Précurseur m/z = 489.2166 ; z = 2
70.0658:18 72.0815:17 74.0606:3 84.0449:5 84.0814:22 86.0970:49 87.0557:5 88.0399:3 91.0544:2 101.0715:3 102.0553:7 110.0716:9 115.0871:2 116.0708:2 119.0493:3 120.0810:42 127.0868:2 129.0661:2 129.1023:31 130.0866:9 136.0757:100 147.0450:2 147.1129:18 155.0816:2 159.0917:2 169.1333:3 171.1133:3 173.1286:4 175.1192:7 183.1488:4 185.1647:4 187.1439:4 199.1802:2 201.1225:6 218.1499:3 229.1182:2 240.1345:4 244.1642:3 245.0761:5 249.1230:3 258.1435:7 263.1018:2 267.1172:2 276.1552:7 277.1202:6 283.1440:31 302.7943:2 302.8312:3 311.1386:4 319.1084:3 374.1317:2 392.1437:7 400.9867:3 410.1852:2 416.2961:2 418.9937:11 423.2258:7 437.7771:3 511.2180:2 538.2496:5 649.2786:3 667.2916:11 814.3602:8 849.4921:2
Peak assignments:
Y immonium 136.08
F immonium 120.08
y1-H2O 129.10
a2 283.14
K-NH3 immonium 84.08
y1 147.11
y5 667.29
y1-NH3 130.09
y6 814.36
internal-FED 392.14
y2-H2O 258.14
y2 276.16
E immonium 102.06
y3 423.23
internal-FE 277.12
E-H2O immonium 84.04
internal-ED 245.08
y4 538.25
b2 311.14
y5-H2O 649.28
D immonium 88.04
internal-FE-CO 249.12
internal-FED-H2O 374.13
internal-DF 263.10
Sequence: YFEDFEK, 99%
Elemental formula: C47H60N8O15
Theoretical neutral mass: 976.4178 Da
Explained intensity: 62%
Bonds covered: 6 of 6
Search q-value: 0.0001
Species: Mus musculus

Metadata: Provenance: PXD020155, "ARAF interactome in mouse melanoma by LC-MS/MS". Material from Mus musculus was analysed. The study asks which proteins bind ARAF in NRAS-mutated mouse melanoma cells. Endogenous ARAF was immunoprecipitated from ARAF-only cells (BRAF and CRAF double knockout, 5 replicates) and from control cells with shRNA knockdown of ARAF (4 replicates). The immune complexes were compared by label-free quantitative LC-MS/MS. Conditions of this sample: strain: NRAS-mutated mouse melanoma cells; material: cultured melanoma cells; medium: HAM F-12 with 10% fetal bovine serum; extract: anti-ARAF immunoprecipitation, on-bead tryptic digest. The protease here was trypsin. The mass spectrometer used was Q Exactive HF-X, with HCD as the fragmentation method.